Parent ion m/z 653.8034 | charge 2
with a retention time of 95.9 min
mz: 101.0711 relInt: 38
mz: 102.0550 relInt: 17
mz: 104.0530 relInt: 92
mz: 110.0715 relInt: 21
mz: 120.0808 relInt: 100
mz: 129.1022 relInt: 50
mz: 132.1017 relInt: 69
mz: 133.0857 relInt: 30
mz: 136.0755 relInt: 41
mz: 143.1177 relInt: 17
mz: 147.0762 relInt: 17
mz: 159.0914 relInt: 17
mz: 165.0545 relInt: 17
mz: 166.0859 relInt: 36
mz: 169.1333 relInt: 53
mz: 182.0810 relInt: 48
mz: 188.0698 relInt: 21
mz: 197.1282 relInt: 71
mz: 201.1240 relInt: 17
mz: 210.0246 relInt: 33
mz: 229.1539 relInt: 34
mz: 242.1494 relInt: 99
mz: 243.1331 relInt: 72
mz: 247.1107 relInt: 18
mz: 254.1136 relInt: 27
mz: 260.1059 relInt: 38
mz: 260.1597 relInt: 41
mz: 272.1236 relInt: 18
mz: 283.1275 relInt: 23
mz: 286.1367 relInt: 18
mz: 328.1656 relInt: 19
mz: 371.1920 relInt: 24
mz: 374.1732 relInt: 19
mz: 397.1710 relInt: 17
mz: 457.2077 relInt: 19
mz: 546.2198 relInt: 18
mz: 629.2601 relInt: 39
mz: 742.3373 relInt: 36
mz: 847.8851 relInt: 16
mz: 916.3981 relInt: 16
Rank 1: SSPVMEGDLMQL
Estimated probability: 90%
Modified residues: none | Theoretical neutral mass: 1305.5945 Da | Precursor error: -1.7 ppm | Matched intensity: 46% | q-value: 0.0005 | Source protein: Cell adhesion molecule 2 (CADM2, Q8N3J6) | Location: 133-144 | Neutral mass: 1305.592 Da
Peaks accounted for: 132.1017 is y1 | 260.1597 is y2 | 272.1236 is b3 | 371.1920 is b4 | 916.3981 is b9 | 242.1494 is y2-18 | 243.1331 is y2-17 | 374.1732 is y3-17 | 254.1136 is b3-18 | 147.0762 is a2 | 286.1367 is GDL internal | 328.1656 is PVM internal | 457.2077 is PVME internal | 629.2601 is PVMEGD internal | 101.0711 is imm(Q) | 102.0550 is imm(E) | 104.0530 is imm(M)

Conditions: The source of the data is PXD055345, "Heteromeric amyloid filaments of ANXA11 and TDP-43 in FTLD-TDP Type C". The sample is from Homo sapiens. Recorded for this sample: material: prefrontal cortex, sarkosyl-insoluble filament extract; clinical group: FTLD-TDP type C; extract: sarkosyl-insoluble, chymotrypsin digest; fraction: 2. Peptides were generated by digestion with chymotrypsin. Recorded with HCD fragmentation (instrument: Q Exactive Plus).